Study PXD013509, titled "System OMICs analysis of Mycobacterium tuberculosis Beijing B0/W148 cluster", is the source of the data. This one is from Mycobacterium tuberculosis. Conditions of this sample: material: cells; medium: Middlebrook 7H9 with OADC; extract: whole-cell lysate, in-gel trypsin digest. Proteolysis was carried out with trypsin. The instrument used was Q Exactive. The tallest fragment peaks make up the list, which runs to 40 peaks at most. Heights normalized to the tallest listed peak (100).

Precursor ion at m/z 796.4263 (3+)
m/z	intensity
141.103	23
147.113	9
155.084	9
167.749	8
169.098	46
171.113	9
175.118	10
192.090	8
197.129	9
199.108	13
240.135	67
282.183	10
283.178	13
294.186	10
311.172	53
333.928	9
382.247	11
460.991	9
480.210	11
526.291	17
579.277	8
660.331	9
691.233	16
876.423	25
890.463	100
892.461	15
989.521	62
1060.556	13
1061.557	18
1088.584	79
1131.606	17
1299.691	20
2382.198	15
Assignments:
y1 +K 147.113
y4 +DMS 480.210
y5 +V 579.277
y8 +PTL 890.463
y10 +AV 1060.556
y11 +A 1131.606
y13 +PA 1299.691
b9 876.423
b10 +I 989.521
b11 +V 1088.584
int. PA-CO 141.103
int. PA 169.098
int. AV 171.113
int. VP 197.129
int. PT 199.108
int. PAA 240.135
int. PAAA 311.172
Best candidate: AGPPTVHSEIVPAAAVPTLVDMSK - 0.90
Theoretical neutral mass: 2386.2566 Da
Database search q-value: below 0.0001
Precursor neutral mass: 2386.257 Da
Residues whose order the peaks leave open: A1-E9, P12-A13, A15-V16, P17-L19, D21-S23